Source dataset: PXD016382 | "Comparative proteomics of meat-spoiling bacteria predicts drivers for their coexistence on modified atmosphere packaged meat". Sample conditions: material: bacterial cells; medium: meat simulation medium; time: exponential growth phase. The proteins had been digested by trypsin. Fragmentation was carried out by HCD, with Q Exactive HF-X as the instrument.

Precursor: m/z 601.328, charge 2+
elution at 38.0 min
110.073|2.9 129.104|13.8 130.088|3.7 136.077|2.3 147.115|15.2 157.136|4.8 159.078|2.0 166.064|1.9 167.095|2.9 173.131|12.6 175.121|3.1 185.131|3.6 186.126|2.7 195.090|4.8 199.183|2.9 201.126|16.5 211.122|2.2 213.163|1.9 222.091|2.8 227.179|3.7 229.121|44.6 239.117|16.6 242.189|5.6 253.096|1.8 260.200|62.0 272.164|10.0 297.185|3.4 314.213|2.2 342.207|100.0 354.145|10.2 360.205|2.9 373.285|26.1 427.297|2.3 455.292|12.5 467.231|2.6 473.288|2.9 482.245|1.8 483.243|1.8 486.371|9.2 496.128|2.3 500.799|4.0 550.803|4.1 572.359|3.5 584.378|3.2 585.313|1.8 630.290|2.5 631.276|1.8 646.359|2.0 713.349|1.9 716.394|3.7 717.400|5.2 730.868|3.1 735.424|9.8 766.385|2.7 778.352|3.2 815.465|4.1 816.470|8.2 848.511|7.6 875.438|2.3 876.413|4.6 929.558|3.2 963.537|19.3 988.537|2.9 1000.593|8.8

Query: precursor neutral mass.
1200.641 Da. Working: subtract the proton mass 1.00728 from the m/z, then multiply by 2.

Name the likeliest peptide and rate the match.
THDIYVIGGAR
Probability: 99%

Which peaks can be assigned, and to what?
[(110.07, "immonium H"), (136.08, "immonium Y"), (175.12, "y1"), (211.12, "a2"), (239.12, "b2"), (354.15, "b3"), (360.21, "y4"), (467.23, "b4"), (473.29, "y5"), (550.80, "y10^2"), (572.36, "y6"), (630.29, "b5"), (735.42, "y7"), (848.51, "y8"), (963.54, "y9")]

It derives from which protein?
Ribosome maturation factor RimM (rimM, A0AB35FYF3, Leuconostoc gelidum), residues 83 to 93; it is shared, with other genes numbering 1.

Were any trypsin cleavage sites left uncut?
The peptide contains none.